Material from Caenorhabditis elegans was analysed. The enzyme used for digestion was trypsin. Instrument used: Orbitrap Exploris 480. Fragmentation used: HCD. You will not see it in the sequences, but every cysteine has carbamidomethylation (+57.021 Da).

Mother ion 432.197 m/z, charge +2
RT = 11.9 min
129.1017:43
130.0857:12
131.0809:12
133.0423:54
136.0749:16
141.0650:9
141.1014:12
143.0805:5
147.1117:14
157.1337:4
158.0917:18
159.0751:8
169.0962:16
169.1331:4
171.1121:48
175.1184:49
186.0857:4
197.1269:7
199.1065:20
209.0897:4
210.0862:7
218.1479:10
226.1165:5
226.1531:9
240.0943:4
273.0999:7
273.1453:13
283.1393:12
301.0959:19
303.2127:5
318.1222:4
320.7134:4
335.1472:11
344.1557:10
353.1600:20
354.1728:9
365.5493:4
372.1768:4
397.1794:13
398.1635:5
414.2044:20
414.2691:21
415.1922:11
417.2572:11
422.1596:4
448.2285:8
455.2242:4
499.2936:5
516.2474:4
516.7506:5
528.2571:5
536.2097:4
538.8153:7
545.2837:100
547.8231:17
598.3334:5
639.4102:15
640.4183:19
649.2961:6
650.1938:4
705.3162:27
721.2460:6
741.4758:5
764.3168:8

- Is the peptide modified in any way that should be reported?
  Modifications to report: none.

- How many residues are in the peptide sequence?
  7 residues in total.

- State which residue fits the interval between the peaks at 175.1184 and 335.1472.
  Delta = 160.0288; match: cysteine (C) with carbamidomethylation (residue mass 160.0306).

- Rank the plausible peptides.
  GTCPICR (0.98)

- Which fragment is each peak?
  a2+ (131.0809); imm(C(cam)) (133.0423); b2-H2O+ (141.0650); y1-NH3+ (158.0917); b2+ (159.0751); y1+ (175.1184); y4++ (273.1453); b3-H2O+ (301.0959); y2-NH3+ (318.1222); y2+ (335.1472); y5++ (353.1600); y3+ (448.2285); y4-NH3+ (528.2571); y4+ (545.2837); y5+ (705.3162)

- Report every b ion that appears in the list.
  b2.